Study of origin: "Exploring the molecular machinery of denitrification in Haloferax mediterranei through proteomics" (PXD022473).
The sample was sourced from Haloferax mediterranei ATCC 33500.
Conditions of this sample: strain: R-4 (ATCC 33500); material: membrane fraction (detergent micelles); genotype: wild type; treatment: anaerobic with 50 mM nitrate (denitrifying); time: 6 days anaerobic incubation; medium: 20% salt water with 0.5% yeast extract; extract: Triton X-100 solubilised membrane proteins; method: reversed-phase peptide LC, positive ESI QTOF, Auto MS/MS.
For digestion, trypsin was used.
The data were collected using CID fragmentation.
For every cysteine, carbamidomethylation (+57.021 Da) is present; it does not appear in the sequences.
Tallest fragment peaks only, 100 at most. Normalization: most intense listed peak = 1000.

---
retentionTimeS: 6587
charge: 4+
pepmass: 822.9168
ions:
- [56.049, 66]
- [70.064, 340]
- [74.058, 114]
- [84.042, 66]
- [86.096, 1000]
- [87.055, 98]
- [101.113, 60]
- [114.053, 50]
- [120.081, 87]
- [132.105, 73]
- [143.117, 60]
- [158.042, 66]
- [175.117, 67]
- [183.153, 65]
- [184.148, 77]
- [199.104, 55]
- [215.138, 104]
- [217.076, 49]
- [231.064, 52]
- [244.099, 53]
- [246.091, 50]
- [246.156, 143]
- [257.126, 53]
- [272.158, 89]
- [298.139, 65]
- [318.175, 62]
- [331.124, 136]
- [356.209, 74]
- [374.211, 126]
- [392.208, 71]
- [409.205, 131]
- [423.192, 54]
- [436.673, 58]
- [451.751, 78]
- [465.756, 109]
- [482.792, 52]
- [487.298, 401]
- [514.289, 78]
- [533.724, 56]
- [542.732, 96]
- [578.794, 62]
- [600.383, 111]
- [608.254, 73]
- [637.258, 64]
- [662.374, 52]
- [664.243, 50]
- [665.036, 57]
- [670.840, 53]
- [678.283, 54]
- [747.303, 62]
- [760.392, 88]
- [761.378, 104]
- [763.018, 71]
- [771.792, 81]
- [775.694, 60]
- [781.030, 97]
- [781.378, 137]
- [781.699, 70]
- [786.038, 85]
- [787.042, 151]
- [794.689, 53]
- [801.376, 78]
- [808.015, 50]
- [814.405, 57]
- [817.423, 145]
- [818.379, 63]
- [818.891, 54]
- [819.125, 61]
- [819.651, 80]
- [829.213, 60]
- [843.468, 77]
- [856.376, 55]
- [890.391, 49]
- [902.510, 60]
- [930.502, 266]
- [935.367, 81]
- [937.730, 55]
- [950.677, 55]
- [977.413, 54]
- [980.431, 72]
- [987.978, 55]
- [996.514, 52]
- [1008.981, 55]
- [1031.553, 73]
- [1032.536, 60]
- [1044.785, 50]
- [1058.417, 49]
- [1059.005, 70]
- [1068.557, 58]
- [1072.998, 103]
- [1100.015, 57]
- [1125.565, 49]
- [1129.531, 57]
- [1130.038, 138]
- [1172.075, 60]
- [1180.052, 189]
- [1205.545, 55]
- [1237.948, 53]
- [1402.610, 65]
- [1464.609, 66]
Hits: {"IRDFLDGLPEALEEYHDMITSNEILQAR": 0.99}
Modified residues: none
Elemental formula: C144H226N38O48S
Precursor error: +7.5 ppm
Protein match: NADH dehydrogenase, subunit CD (Ubiquinone) (nuoCD, I3R386)
Observed mass: 3287.638 Da
Order not shown by the fragments: I1-D6, A11-M18, N22-E23
Ion assignments: 175.117 -> y1, 246.156 -> y2, 374.211 -> y3, 487.298 -> y4, 600.383 -> y5, 843.468 -> y7, 1031.553 -> y9, 760.392 -> b6, 817.423 -> b7, 930.502 -> b8, 465.756 -> b8^2, 514.289 -> b9^2, 578.794 -> b10^2, 1072.998 -> b18^2, 1129.531 -> b19^2, 1180.052 -> b20^2, 787.042 -> b20^3, 356.209 -> y6-H2O^2, 902.510 -> a8, 215.138 -> internal IT, 298.139 -> internal PEA, 331.124 -> internal SNE, 70.064 -> immonium P, 74.058 -> immonium T, 86.096 -> immonium L/I, 87.055 -> immonium N, 120.081 -> immonium F, 1130.038 -> b19^2 isotope